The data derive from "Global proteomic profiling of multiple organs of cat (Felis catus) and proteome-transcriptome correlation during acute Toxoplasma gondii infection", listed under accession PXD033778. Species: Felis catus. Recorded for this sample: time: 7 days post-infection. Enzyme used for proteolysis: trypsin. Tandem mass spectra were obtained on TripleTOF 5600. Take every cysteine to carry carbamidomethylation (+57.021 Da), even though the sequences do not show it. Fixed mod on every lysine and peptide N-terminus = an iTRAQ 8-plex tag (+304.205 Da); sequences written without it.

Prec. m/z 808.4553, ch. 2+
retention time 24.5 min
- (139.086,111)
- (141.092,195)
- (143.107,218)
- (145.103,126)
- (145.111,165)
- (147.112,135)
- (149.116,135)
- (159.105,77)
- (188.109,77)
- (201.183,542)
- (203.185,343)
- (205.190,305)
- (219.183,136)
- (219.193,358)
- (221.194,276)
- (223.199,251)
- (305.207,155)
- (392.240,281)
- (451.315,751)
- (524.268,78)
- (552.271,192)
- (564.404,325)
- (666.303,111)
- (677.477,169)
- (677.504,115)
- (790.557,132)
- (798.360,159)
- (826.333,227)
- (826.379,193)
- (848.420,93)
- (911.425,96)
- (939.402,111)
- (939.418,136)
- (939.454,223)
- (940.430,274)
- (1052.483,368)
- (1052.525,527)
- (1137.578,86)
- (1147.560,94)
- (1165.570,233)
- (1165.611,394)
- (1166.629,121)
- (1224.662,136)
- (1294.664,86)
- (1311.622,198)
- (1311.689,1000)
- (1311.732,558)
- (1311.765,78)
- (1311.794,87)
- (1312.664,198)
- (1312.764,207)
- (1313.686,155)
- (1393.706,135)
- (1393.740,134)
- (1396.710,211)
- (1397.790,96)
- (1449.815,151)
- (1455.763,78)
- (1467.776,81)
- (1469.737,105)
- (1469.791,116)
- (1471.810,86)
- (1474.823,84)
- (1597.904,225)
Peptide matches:
1) SCNCLLLK (99%)
Theoretical neutral mass: 1614.9047 Da; Intensity explained: 27%; From protein: phosphopyruvate hydratase (ENO1, A0ABI8AHC4); Position in protein: 336-343
Labelled peaks:
- y1, 451.315
- b6, 1052.525
- b7, 1165.611
- y2, 564.404
- b1, 392.240
- b4, 826.333
- b2, 552.271
- y3, 677.477
- b5, 939.418
- y7, 1224.662
- y4, 790.557
- b3, 666.303
- a5, 911.425
- b7-H2O, 1147.560
- a2, 524.268